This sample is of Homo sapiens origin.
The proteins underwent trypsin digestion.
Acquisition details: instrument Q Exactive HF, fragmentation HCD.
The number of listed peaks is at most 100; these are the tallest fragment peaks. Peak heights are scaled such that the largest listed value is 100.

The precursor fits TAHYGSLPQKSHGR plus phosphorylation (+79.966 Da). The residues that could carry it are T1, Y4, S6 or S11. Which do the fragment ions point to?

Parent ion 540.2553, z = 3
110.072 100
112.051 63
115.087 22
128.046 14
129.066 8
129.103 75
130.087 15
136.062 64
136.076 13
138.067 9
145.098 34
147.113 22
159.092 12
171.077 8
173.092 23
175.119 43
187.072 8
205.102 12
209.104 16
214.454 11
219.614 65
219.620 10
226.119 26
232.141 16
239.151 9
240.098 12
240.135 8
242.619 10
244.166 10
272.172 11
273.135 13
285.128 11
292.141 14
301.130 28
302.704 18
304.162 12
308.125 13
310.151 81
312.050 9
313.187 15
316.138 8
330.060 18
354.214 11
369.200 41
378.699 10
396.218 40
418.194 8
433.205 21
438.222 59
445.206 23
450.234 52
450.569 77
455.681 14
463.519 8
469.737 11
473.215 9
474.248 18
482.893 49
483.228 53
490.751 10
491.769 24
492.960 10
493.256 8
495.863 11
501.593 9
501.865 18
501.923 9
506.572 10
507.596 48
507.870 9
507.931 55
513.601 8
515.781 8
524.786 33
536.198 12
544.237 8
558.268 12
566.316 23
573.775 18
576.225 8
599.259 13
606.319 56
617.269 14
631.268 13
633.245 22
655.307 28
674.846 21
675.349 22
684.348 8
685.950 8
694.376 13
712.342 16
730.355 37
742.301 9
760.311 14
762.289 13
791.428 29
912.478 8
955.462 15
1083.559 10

Ion evidence (y7++ at 445.206, b7 at 730.355 and b9 at 955.462) fits S11, not S6. Looking at y7++ at 445.206, y10++ at 573.775 and b7 at 730.355, the match is with S11, not with Y4. S11 accounts for b3 at 310.151, y11++ at 655.307 and b7 at 730.355, which T1 cannot do. Modification site S11, peptide TAHYGSLPQKS(ph)HGR.

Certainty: very strong
Explained peaks:
110.072 H immonium
136.076 Y immonium
145.098 a2
173.092 b2
175.119 y1
209.104 int(AH)
219.614 y4-H3PO4++
226.119 int(PQ)
232.141 y2
273.135 int(HY-CO)
292.141 b3-H2O
301.130 int(HY)
308.125 int(YGS)
310.151 b3
354.214 int(PQK)
369.200 y3
396.218 y7-H3PO4++
438.222 y4-H3PO4
445.206 y7++
473.215 b4
482.893 y12+++
483.228 y12+++ isotope
506.572 y13+++
507.596 prec-H3PO4+++
507.931 prec-H3PO4+++ isotope
524.786 y10-H3PO4++
536.198 y4
566.316 y5-H3PO4
573.775 y10++
599.259 b6-H2O
606.319 y11-H3PO4++
617.269 b6
655.307 y11++
674.846 y12-H3PO4++
675.349 y12-H3PO4++ isotope
694.376 y6-H3PO4
712.342 b7-H2O
730.355 b7
791.428 y7-H3PO4
955.462 b9
1083.559 b10